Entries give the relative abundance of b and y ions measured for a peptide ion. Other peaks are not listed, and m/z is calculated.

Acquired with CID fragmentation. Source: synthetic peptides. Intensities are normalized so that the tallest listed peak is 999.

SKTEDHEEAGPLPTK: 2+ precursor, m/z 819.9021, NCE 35
[248.1605, 10](y2)  [317.1819, 10](b3)  [342.2080, 20](y7²⁺)  [345.2133, 509](y3)
[414.1801, 20](b7²⁺)  [446.2245, 40](b4)  [539.7800, 40](y10²⁺)  [542.7307, 20](b10²⁺)
[555.3501, 90](y5)  [561.2515, 529](b5)  [591.2571, 20](b11²⁺)  [612.3715, 260](y6)
[647.7991, 60](b12²⁺)  [683.4086, 350](y7)  [696.3255, 30](b13²⁺)  [698.3104, 140](b6)
[712.3386, 589](y13²⁺)  [746.8494, 200](b14²⁺)  [776.3861, 120](y14²⁺)  [812.4512, 240](y8)
[827.3530, 30](b7)  [941.4938, 240](y9)  [956.3956, 180](b8)  [1027.4327, 270](b9)
[1078.5527, 999](y10)  [1084.4541, 120](b10)  [1181.5070, 40](b11)  [1193.5797, 260](y11)
[1294.5909, 879](b12)  [1322.6223, 120](y12)  [1423.6699, 120](y13)  [1492.6914, 20](b14)

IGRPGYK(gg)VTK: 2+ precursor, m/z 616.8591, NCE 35
[248.1605, 300](y2)  [327.2139, 579](b3)  [347.2289, 150](y3)  [405.2294, 40](y6²⁺)
[424.2667, 20](b4)  [443.7483, 220](b7²⁺)  [453.7558, 60](y7²⁺)  [481.2881, 40](b5)
[493.2825, 210](b8²⁺)  [531.8063, 120](y8²⁺)  [543.8063, 340](b9²⁺)  [560.3171, 400](y9²⁺)
[589.3668, 180](y4)  [644.3515, 320](b6)  [752.4301, 20](y5)  [809.4516, 20](y6)
[886.4894, 400](b7)  [906.5043, 799](y7)  [985.5578, 999](b8)  [1086.6055, 470](b9)
[1119.6270, 20](y9)

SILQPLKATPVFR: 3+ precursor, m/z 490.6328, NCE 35
[201.1234, 70](b2)  [259.6579, 50](y4²⁺)  [314.2074, 20](b3)  [442.2660, 30](b4)
[476.7949, 140](b9²⁺)  [514.8162, 110](y9²⁺)  [518.3085, 250](y4)  [578.8455, 50](y10²⁺)
[635.3875, 999](y11²⁺)  [851.5349, 10](b8)  [952.5826, 20](b9)

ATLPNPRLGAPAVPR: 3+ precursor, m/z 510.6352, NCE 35
[270.1686, 50](y5²⁺)  [496.2878, 50](b10²⁺)  [497.2718, 30](b5)  [517.3169, 20](y10²⁺)
[539.3300, 40](y5)  [574.3384, 10](y11²⁺)  [622.8647, 999](y12²⁺)  [679.4068, 170](y13²⁺)
[991.5684, 20](b10)

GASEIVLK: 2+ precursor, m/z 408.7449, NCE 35
[129.0659, 150](b2)  [147.1128, 100](y1)  [216.0979, 40](b3)  [260.1969, 110](y2)
[345.1405, 210](b4)  [359.2653, 60](y3)  [380.2342, 60](y7²⁺)  [458.2245, 70](b5)
[472.3493, 80](y4)  [557.2930, 110](b6)  [601.3920, 80](y5)  [670.3770, 280](b7)
[688.4240, 999](y6)

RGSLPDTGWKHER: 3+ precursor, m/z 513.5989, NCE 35
[175.1190, 40](y1)  [221.1139, 20](y3²⁺)  [304.1616, 30](y2)  [378.2010, 30](y5²⁺)
[406.7117, 30](y6²⁺)  [414.2459, 60](b4)  [441.2205, 160](y3)  [457.2356, 999](y7²⁺)
[485.7407, 20](b9²⁺)  [563.2755, 20](y9²⁺)  [569.3154, 70](y4)  [626.3256, 509](b6)
[682.8389, 90](b12²⁺)  [691.8442, 30](y12²⁺)  [727.3734, 20](b7)  [755.3947, 20](y5)
[784.3948, 50](b8)  [812.4162, 20](y6)  [970.4741, 30](b9)  [1098.5691, 10](b10)

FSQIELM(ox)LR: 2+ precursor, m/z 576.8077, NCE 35
[175.1190, 50](y1)  [235.1077, 50](b2)  [288.2030, 180](y2)  [339.1862, 10](y5²⁺)
[363.1663, 250](b3)  [435.2384, 320](y3)  [459.7575, 370](y7²⁺)  [476.2504, 320](b4)
[503.2735, 110](y8²⁺)  [548.3225, 519](y4)  [605.2930, 180](b5)  [677.3651, 999](y5)
[718.3770, 130](b6)  [790.4492, 789](y6)  [865.4124, 110](b7)  [918.5077, 130](y7)
[978.4965, 80](b8)  [1005.5397, 40](y8)

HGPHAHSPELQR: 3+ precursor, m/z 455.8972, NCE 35
[175.1190, 50](y1)  [195.0876, 180](b2)  [215.1033, 30](b4²⁺)  [292.1404, 20](b3)
[303.1775, 40](y2)  [319.1513, 460](b6²⁺)  [321.6821, 280](y5²⁺)  [362.6673, 929](b7²⁺)
[365.1981, 200](y6²⁺)  [411.1937, 70](b8²⁺)  [416.2616, 150](y3)  [429.1993, 150](b4)
[433.7276, 190](y7²⁺)  [469.2462, 110](y8²⁺)  [475.7150, 80](b9²⁺)  [500.2365, 240](b5)
[532.2570, 20](b10²⁺)  [537.7756, 10](y9²⁺)  [545.3042, 70](y4)  [586.3020, 390](y10²⁺)
[596.2863, 100](b11²⁺)  [614.8127, 300](y11²⁺)  [637.2953, 130](b6)  [642.3569, 999](y5)
[724.3274, 80](b7)  [729.3890, 400](y6)  [866.4479, 30](y7)  [937.4850, 10](y8)

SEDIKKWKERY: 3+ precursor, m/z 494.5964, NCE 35
[217.0819, 80](b2)  [332.1089, 60](b3)  [338.1823, 20](y2)  [391.2032, 50](y5²⁺)
[444.2347, 10](b7²⁺)  [445.1929, 10](b4)  [455.2507, 70](y6²⁺)  [467.2249, 70](y3)
[508.2822, 20](b8²⁺)  [519.2982, 120](y7²⁺)  [575.8402, 150](y8²⁺)  [595.3198, 50](y4)
[633.3537, 999](y9²⁺)  [697.8750, 40](y10²⁺)  [701.3828, 10](b6)  [781.3992, 50](y5)
[909.4941, 30](y6)

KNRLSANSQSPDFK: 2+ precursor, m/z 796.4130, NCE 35
[294.1812, 480](y2)  [399.2463, 60](b3)  [409.2082, 50](y3)  [436.2408, 10](b8²⁺)
[497.2354, 20](y9²⁺)  [500.2701, 10](b9²⁺)  [506.2609, 330](y4)  [512.3303, 30](b4)
[543.7861, 80](b10²⁺)  [592.3126, 30](b11²⁺)  [593.2930, 200](y5)  [597.2935, 30](y11²⁺)
[599.3624, 30](b5)  [649.8260, 749](b12²⁺)  [670.3995, 50](b6)  [675.3441, 80](y12²⁺)
[721.3515, 70](y6)  [723.3602, 270](b13²⁺)  [732.3655, 699](y13²⁺)  [784.4424, 100](b7)
[808.3835, 30](y7)  [871.4744, 20](b8)  [922.4265, 100](y8)  [993.4636, 20](y9)
[999.5330, 330](b9)  [1080.4956, 50](y10)  [1086.5651, 220](b10)  [1183.6178, 30](b11)
[1193.5797, 110](y11)  [1298.6448, 999](b12)  [1349.6808, 20](y12)  [1445.7131, 30](b13)
[1463.7238, 20](y13)

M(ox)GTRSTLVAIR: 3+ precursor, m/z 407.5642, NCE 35
[175.1190, 70](y1)  [205.0641, 46](b2)  [229.6579, 302](y4²⁺)  [275.1261, 23](b5²⁺)
[286.2000, 116](y5²⁺)  [288.2030, 186](y2)  [325.6500, 139](b6²⁺)  [359.2401, 999](y3)
[380.2398, 465](y7²⁺)  [382.1920, 349](b7²⁺)  [431.7262, 232](b8²⁺)  [458.3085, 953](y4)
[462.2129, 23](b4)  [467.2448, 279](b9²⁺)  [508.8142, 116](y9²⁺)  [523.7868, 23](b10²⁺)
[537.3250, 279](y10²⁺)  [571.3926, 232](y5)  [650.2927, 139](b6)  [672.4403, 23](y6)
[763.3767, 186](b7)